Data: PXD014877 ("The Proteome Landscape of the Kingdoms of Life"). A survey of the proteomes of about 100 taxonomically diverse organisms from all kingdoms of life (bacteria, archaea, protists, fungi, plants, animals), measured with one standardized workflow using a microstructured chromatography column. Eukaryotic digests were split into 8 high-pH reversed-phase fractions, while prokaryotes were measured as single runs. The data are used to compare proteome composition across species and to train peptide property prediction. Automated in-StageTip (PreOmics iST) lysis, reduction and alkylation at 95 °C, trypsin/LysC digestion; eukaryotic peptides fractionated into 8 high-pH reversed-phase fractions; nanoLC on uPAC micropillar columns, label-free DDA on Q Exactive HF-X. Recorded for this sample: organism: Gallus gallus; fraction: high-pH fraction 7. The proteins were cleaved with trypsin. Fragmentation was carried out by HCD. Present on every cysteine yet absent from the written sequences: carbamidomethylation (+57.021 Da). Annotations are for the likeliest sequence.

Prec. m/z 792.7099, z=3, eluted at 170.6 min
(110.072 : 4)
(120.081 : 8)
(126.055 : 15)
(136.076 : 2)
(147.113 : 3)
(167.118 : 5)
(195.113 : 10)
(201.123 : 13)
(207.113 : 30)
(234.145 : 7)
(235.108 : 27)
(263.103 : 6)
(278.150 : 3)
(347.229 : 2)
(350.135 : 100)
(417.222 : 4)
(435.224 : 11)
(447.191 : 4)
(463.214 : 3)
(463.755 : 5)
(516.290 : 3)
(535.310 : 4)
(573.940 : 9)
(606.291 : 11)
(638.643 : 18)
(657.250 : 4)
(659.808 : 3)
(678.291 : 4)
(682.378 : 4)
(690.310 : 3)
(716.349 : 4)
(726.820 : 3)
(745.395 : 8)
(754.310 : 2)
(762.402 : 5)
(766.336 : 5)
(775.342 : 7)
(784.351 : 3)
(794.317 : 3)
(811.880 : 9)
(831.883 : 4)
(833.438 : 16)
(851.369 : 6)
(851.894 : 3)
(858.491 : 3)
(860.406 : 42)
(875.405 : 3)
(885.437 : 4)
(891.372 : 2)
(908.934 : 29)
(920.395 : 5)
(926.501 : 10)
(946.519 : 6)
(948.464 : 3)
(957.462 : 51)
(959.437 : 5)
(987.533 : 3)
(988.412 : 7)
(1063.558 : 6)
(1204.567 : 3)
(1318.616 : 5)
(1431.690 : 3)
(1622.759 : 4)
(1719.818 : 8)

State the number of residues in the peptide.
Number of residues: 21.

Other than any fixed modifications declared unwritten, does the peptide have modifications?
Yep: deamidation on Q10.

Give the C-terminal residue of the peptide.
The residue is lysine (K).

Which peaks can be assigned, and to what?
imm H 110.072; imm F 120.081; y1+ 147.113; internal PP-CO 167.118; internal PP 195.113; internal IS 201.123; a2+ 207.113; y2+ 234.145; b2+ 235.108; internal FD 263.103; y3+ 347.229; b3+ 350.135; y8++ 463.755; y5+ 535.310; y6+ 682.378; y14++ 811.880; y15-NH3++ 851.894; y15++ 860.406; y16++ 908.934; y8+ 926.501; y17-H2O++ 948.464; y17++ 957.462; y9+ 1063.558; y14+ 1622.759; y15+ 1719.818

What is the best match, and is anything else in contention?
SFDIPPPPMQ(+0.98)SDHPFFSTISK
Assignment confidence: strong